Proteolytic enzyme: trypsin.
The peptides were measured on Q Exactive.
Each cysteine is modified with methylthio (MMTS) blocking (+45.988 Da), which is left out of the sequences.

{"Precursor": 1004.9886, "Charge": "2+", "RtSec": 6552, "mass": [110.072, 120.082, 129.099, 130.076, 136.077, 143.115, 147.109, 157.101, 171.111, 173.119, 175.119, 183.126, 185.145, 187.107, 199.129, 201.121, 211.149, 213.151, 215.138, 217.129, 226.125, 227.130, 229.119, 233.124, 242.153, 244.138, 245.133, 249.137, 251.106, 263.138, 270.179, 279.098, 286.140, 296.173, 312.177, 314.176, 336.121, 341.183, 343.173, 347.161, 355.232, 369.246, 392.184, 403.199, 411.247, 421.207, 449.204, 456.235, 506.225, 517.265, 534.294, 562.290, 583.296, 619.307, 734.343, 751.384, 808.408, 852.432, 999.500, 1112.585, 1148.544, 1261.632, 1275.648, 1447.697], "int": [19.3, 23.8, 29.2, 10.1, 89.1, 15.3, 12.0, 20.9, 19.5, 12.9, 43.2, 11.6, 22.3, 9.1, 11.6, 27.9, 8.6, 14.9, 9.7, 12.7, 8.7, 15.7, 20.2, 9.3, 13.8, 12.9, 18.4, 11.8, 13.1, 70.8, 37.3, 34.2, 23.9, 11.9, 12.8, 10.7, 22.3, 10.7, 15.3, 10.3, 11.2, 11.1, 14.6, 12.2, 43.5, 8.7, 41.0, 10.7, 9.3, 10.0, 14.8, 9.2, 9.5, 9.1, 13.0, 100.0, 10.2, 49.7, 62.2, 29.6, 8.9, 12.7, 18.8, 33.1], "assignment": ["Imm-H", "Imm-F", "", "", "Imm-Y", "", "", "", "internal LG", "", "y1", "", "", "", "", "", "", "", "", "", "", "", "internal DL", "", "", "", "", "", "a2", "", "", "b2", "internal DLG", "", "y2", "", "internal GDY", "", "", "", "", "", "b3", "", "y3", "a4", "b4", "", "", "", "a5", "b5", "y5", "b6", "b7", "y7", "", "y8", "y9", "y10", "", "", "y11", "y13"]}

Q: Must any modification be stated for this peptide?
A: No modification to report.

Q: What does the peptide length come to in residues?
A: 18 residues in total.

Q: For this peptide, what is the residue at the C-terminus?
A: R = arginine.

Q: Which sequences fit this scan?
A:
* YDLGIGDYLFTPAGDVHR (firm, 99%)

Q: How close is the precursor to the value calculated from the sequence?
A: The calculated m/z is 1004.9918, so the error is -3.2 ppm.

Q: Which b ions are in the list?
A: b2, b3, b4, b5, b6 and b7.